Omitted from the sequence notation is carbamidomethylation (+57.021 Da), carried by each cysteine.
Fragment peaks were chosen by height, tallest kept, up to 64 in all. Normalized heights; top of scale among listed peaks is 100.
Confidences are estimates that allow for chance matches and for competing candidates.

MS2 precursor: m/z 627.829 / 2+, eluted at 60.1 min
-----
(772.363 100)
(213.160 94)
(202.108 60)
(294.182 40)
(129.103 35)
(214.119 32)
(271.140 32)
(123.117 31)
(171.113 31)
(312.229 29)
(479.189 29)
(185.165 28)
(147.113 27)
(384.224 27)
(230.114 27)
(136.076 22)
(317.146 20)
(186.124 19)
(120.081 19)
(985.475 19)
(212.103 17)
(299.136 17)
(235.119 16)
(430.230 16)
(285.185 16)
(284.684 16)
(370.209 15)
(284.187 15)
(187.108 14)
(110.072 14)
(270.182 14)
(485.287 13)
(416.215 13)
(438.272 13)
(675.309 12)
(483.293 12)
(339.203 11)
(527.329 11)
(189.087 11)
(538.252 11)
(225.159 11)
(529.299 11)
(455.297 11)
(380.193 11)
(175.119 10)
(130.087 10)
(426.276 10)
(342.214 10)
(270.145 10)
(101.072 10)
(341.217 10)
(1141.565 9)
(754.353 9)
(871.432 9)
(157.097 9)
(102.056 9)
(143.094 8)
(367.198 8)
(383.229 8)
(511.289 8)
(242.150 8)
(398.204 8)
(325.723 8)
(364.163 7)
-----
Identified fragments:
772.36  y6
294.18  y2
129.10  y1-H2O
271.14  int(GVN)
171.11  b2
479.19  int(PHED)
147.11  y1
384.22  b4
120.08  imm F
985.48  y8
370.21  int(GVNV)
110.07  imm H
270.18  b3
675.31  y5
483.29  b5
538.25  y4
455.30  a5
130.09  y1-NH3
1141.57  y10
754.35  y6-H2O
871.43  y7
102.06  imm E
367.20  b4-NH3
364.16  int(PHE)
Shortlist:
  IGVNVPHEDFK 99%
Modifications: none
Elemental formula: C57H87N15O17
From protein: Mitochondrial Processing Peptidase alpha subunit (MPP, D8LCU2)
Organism: Ectocarpus siliculosus
Termini: one end was not made by the enzyme

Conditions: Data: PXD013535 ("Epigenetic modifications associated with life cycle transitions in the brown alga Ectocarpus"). Sample from Ectocarpus siliculosus. Sample details: strain: Ec32; material: histones from isolated nuclei; extract: acid-extracted histones, SDS-PAGE gel band, protease digest. Proteolytic enzyme: trypsin. Instrument: Q Exactive HF-X, HCD.